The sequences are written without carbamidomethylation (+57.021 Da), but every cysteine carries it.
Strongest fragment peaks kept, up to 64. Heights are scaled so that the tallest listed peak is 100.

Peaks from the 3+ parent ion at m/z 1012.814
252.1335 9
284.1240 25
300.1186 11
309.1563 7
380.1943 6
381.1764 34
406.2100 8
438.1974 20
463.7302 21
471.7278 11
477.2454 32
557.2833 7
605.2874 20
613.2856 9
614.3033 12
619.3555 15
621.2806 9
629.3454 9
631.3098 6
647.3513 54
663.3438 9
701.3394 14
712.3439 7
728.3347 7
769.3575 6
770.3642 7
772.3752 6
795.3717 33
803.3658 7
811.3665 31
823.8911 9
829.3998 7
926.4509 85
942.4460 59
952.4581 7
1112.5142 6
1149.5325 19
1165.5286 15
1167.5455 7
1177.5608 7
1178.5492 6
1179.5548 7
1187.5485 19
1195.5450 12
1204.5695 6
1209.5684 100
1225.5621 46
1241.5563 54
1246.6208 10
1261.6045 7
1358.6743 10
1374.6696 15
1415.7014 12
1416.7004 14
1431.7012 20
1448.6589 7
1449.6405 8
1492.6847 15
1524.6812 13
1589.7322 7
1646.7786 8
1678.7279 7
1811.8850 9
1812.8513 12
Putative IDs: {"GLPGPPGAPGPQGFQGPP(+15.99)GEP(+15.99)GEPGASGPMGPR": 0.15, "GLPGPPGAP(+15.99)GPQGFQGP(+15.99)PGEPGEPGASGPMGPR": 0.05, "GLPGPPGAP(+15.99)GPQGFQGPP(+15.99)GEPGEPGASGPMGPR": 0.05, "GLPGPPGAP(+15.99)GPQGFQGPPGEP(+15.99)GEPGASGPMGPR": 0.05}
The peaks do not settle the modification site.
Annotated peaks under the best match: [(557.2833, "y5"), (614.3033, "y6"), (701.3394, "y7"), (772.3752, "y8"), (829.3998, "y9"), (926.4509, "y10"), (463.7302, "y10++"), (1112.5142, "y12"), (1225.5621, "y13"), (613.2856, "y13++"), (1524.6812, "y16"), (811.3665, "y17++"), (1678.7279, "y18"), (1195.5450, "y25++"), (647.3513, "b8"), (1358.6743, "b15"), (1415.7014, "b16"), (1811.8850, "b20"), (629.3454, "b8-H2O"), (619.3555, "a8"), (252.1335, "int(PGP)"), (284.1240, "int(GEP)"), (300.1186, "int(P(+15.99)GE)"), (309.1563, "int(GPPG)"), (380.1943, "int(PGPQ)"), (406.2100, "int(PGPPG)"), (477.2454, "int(PGPPGA)"), (1416.7004, "b16 isotope")]

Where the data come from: The specimen is from Homo sapiens. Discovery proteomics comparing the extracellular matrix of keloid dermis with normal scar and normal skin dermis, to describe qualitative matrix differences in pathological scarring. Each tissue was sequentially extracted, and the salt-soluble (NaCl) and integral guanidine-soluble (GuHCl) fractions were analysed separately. Experimental condition: material: dermis (de-epithelialized skin); extract: 4 M guanidine hydrochloride (integral ECM fraction). The protein sample was treated with trypsin for digestion. Spectra were acquired on Q Exactive.